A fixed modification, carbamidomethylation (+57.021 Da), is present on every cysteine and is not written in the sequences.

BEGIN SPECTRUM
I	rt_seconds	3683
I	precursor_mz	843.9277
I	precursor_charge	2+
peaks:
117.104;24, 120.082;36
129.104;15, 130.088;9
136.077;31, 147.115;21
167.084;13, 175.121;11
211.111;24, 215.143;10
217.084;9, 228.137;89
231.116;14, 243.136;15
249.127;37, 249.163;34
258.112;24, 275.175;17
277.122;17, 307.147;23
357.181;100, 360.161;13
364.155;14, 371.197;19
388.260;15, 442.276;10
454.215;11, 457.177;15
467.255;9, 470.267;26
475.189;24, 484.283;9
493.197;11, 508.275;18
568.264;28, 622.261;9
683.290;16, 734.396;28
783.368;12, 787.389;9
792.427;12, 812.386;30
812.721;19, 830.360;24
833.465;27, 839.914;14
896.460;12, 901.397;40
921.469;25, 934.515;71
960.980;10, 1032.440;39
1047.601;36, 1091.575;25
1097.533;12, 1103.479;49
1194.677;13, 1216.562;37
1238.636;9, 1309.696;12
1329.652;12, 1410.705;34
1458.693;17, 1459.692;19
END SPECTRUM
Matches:
* EFTDFLTVNTMLGAK - very likely
Formula: C76H119N17O24S | Calculated mass: 1685.8335 Da | Precursor error: +4.4 ppm | Protein match: LTA synthase family protein (RAK27_01145, A0AAW9K4K4) | Precursor neutral mass: 1685.841 Da
Fragment assignments: 934.515 y9+, 249.127 a2+, 120.082 immonium F, 1047.601 y10+, 734.396 y7+, 833.465 y8+, 475.189 b4-H2O+, 147.115 y1+, 275.175 y3+, 277.122 b2+, 388.260 y4+, 129.104 y1-H2O+, 364.155 FTD internal, 1194.677 y11+, 360.161 b3-H2O+, 1309.696 y12+, 493.197 b4+, 622.261 b5-H2O+, 130.088 y1-NH3+

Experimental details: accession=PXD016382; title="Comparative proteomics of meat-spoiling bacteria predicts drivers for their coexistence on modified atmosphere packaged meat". Proteins were subjected to digestion with trypsin. Spectra were acquired by HCD fragmentation; the instrument was Q Exactive HF-X.